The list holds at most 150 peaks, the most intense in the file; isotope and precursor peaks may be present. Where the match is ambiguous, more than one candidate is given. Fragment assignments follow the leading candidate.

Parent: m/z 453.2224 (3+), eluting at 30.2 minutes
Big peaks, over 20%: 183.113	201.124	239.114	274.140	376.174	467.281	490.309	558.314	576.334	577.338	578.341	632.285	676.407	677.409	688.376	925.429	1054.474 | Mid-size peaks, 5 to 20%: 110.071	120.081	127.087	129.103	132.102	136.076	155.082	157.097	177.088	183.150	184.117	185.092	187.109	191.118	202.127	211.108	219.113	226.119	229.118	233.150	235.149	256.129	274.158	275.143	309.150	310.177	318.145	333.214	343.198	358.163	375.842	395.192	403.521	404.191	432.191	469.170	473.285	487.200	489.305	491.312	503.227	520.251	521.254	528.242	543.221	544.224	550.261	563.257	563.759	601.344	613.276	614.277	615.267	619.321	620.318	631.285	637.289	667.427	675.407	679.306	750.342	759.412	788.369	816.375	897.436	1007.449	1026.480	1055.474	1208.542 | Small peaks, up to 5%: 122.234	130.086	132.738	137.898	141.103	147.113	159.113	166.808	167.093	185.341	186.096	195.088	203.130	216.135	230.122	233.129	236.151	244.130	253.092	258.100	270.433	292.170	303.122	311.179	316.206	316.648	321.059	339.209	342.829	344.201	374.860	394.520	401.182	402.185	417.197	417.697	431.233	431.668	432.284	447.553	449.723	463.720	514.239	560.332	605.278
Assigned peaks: 132.10 y1 +L, 233.15 y2 +T, 239.11 b2 +TH, 376.17 b3 +H, 788.37 b7, 925.43 b8 +H, 1054.47 b9 +E, 563.26 b10^2 +A, 358.16 b3-H2O, 1208.54 b11-H2O, 897.44 a8, 1026.48 a9, 110.07 immonium H, 1055.47 b9 M+1
Candidates, best first:
1) THHPISDHEATL	toss-up, 50%
2) THHPLSDHEATL	toss-up, 50%
Measured neutral mass: 1356.645 Da
Probable second peptide in the scan: EVVSGVVSK (2+, m/z 452.26): 147.11 y1, 229.12 b2, 333.21 y3, 432.28 y4, 489.31 y5, 576.33 y6, 675.41 y7

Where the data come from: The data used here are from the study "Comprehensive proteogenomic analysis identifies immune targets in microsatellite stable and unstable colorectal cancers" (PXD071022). Sample species: Homo sapiens. Sample details: material: primary tumor tissue (colon); clinical group: colorectal adenocarcinoma; extract: HLA class I peptides (W6/32 immunoprecipitation). Keep in mind that nobody digested this sample with a protease before measuring it. The mass spectrometer was Orbitrap Ascend.